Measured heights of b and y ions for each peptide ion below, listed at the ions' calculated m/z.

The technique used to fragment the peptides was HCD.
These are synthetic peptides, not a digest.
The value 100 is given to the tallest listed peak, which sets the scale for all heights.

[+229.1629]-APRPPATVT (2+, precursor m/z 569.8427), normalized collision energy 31
120.07 9 y1+
219.13 12 y2+
301.21 53 b1+
320.18 3 y3+
374.74 4 b5++
410.26 9 b6++
460.78 52 b7++
510.31 100 b8++
554.36 21 b3+
585.32 50 y6+
741.43 2 y7+
819.50 7 b6+
838.48 95 y8+
920.55 22 b7+
1019.62 5 b8+

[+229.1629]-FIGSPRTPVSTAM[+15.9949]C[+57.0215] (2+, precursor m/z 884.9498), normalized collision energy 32
179.05 31 y1+
326.08 33 y2+
377.24 100 b1+
397.12 9 y3+
490.32 51 b2+
494.79 7 b7++
547.34 16 b3+
585.20 5 y5+
592.85 19 b9++
634.38 36 b4+
636.37 11 b10++
686.89 25 b11++
722.41 64 b12++
781.32 9 y7+
795.93 39 b13++
882.37 5 y8+
988.58 8 b7+
1135.52 7 y10+
1184.70 6 b9+
1392.66 13 y13+

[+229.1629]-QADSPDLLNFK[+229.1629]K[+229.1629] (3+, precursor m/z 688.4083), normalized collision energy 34
358.23 46 b1+
367.27 8 y2++
376.28 42 y1+
429.27 21 b2+
440.80 17 y3++
497.83 33 y4++
544.29 100 b3+
554.37 8 y5++
610.91 83 y6++
631.32 29 b4+
716.95 25 y8++
733.53 17 y2+
760.47 67 y9++
817.98 8 y10++
843.40 75 b6+
853.50 29 y11++
880.60 12 y3+
994.64 21 y4+

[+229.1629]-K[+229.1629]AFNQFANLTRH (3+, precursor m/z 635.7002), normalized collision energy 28
156.08 100 y1+
294.22 12 b1++
312.18 3 y2+
329.74 15 b2++
403.27 27 b3++
413.23 8 y3+
460.29 29 b4++
524.32 50 b5++
526.31 6 y4+
550.78 3 y9++
587.43 6 b1+
597.86 36 b6++
633.37 25 b7++
640.35 11 y5+
690.40 30 b8++
711.39 24 y6+
746.94 15 b9++
797.46 11 b10++
858.46 17 y7+
875.51 45 b11++
986.52 6 y8+
1100.56 5 y9+